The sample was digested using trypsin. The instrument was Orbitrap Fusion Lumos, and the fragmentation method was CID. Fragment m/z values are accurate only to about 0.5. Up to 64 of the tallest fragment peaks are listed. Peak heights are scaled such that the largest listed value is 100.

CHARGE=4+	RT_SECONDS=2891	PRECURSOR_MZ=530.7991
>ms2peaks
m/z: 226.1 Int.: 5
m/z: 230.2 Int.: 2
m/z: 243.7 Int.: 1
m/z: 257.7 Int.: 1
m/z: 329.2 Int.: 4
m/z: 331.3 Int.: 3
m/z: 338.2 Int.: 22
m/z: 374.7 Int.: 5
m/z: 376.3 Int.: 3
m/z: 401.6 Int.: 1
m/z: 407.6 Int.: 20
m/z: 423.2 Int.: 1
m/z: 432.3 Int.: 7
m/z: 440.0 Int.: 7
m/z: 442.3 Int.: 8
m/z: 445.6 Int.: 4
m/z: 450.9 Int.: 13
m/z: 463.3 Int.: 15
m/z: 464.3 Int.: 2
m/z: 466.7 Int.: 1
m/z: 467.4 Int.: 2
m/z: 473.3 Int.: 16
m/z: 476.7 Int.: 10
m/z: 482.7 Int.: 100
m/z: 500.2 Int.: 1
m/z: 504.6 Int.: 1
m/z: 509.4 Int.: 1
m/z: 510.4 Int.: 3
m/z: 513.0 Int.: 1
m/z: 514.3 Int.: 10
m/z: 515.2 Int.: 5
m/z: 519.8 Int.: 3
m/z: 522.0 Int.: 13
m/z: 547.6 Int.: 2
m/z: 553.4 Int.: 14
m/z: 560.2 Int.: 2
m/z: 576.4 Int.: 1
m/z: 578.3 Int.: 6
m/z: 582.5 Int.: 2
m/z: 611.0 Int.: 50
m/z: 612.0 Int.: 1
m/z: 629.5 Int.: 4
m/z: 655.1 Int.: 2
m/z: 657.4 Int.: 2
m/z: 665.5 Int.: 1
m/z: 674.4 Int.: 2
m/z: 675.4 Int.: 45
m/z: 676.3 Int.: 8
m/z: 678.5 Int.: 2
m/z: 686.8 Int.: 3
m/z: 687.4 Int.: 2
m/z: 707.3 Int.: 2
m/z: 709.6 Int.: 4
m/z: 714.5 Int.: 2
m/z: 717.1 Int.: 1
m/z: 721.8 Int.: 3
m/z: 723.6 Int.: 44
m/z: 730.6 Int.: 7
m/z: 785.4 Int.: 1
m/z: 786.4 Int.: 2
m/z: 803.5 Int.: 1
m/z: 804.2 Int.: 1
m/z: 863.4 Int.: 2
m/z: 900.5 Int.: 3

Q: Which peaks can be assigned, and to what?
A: 376.3 [y1 +K[TMT6plex]], 463.3 [y2 +S], 578.3 [y3 +D], 675.4 [y4 +P], 338.2 [y4²⁺], 900.5 [y6 +PQ], 450.9 [y6²⁺], 629.5 [y7²⁺ +K[TMT6plex]], 686.8 [y8²⁺ +D], 514.3 [b2 +[TMT6plex]-FH], 331.3 [b3²⁺ +F], 374.7 [b4²⁺ +S], 432.3 [b5²⁺ +D], 611.0 [b6²⁺ +K[TMT6plex]], 407.6 [b6³⁺], 723.6 [b8²⁺ +PQ], 482.7 [b8³⁺], 553.4 [b10³⁺ +PD], 657.4 [y4-H2O], 464.3 [y2+i], 676.3 [y4+i]

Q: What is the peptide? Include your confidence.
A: [TMT6plex]-FHFSDK[TMT6plex]PQPDSK[TMT6plex] 0.99

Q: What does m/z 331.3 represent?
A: m/z 331.3: b3²⁺, the first 3 residues (FHF), charge 2+.